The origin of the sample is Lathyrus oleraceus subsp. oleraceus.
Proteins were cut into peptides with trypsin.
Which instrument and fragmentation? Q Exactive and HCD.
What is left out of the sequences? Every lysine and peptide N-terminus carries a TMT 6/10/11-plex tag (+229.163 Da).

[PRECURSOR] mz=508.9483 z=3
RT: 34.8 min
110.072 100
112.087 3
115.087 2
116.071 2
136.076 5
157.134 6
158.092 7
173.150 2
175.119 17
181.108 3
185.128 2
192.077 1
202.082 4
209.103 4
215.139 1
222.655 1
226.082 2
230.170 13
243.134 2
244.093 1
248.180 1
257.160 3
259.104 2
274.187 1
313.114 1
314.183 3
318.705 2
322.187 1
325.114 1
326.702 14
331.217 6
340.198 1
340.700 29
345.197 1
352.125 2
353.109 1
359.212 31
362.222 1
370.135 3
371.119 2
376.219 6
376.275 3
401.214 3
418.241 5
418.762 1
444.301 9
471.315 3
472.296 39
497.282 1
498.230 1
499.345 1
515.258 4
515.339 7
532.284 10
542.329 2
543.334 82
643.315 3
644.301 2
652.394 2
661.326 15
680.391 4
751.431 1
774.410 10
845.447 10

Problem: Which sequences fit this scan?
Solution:
1. EIAHAIENSGVR, probability 99%

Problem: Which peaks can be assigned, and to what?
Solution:
  110.07 imm H
  112.09 imm R-NH3
  157.13 IA-CO internal
  158.09 y1-NH3
  175.12 y1
  181.11 AH-CO internal
  185.13 IA internal
  202.08 NS internal
  209.10 AH internal
  215.14 IE-CO internal
  226.08 EN-H2O internal
  230.17 intact tag
  243.13 IE internal
  244.09 EN internal
  257.16 y2-NH3
  259.10 NSG internal
  274.19 y2
  314.18 y3-NH3
  322.19 IAH internal
  331.22 a1
  340.70 b4++
  359.21 b1
  376.22 b5++
  401.21 y4-NH3
  418.24 y4
  444.30 a2
  472.30 b2
  497.28 b7++
  515.26 y5-NH3
  515.34 a3
  532.28 y5
  543.33 b3
  643.32 y6-H2O
  644.30 y6-NH3
  652.39 a4
  661.33 y6
  680.39 b4
  751.43 b5
  774.41 y7
  845.45 y8

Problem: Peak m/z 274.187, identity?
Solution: Peak m/z 274.187 -> y2: the last 2 residues (VR), charge 1+.